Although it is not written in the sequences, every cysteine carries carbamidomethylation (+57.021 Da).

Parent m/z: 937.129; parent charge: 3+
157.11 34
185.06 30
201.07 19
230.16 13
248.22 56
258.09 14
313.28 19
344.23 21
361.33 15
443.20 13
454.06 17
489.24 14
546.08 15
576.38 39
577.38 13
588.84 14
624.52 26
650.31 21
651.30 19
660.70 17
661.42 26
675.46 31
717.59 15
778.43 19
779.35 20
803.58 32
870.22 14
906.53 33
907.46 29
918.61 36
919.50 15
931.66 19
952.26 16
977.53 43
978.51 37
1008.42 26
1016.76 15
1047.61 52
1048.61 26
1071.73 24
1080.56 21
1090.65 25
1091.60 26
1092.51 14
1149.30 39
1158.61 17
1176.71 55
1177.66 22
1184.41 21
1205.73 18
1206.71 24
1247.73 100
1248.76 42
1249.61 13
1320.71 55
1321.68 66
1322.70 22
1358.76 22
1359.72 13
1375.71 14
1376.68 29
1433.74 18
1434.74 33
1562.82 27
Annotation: 157.11 a2 | 185.06 b2 | 230.16 y2-18 | 248.22 y2 | 313.28 b3 | 344.23 y3-17 | 361.33 y3 | 576.38 y5 | 577.38 y5 13C | 588.84 y10^2+ | 624.52 y11^2+ | 650.31 b6 | 661.42 b12^2+ | 675.46 y6 | 778.43 b7 | 803.58 y7 | 918.61 y8 | 919.50 y8 13C | 952.26 y17^2+ | 1016.76 y18^2+ | 1047.61 y9 | 1048.61 y9 13C | 1071.73 y19-18^2+ | 1080.56 y19^2+ | 1091.60 b10 | 1092.51 b10 13C | 1149.30 y20^2+ | 1158.61 y10-18 | 1176.71 y10 | 1177.66 y10 13C | 1206.71 b11 | 1247.73 y11 | 1248.76 y11 13C | 1321.68 b12 | 1322.70 b12 13C | 1358.76 y12-17 | 1359.72 y12-17 13C | 1375.71 y12 | 1434.74 b13 | 1562.82 b14
Top candidate: ALQEAHQQ[+0.9840]ALDDLQAEEDKVNTLTK
ID confidence: speculative
Other possibilities: ALQEAHQQALDDLQ[+0.9840]AEEDKVNTLTK - speculative; ALQEAHQ[+0.9840]QALDDLQAEEDKVNTLTK - speculative
The peaks do not settle the modification site.
Protein's organism: Homo sapiens

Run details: The sample was prepared from Homo sapiens. Experimental condition: material: skeletal muscle biopsy; clinical group: healthy (no neuromuscular disorder); extract: whole tissue protein lysate, tryptic digest. The digestion used trypsin. Measured on Orbitrap Fusion Lumos (HCD). The fragment scans are low resolution (about ±0.5 m/z).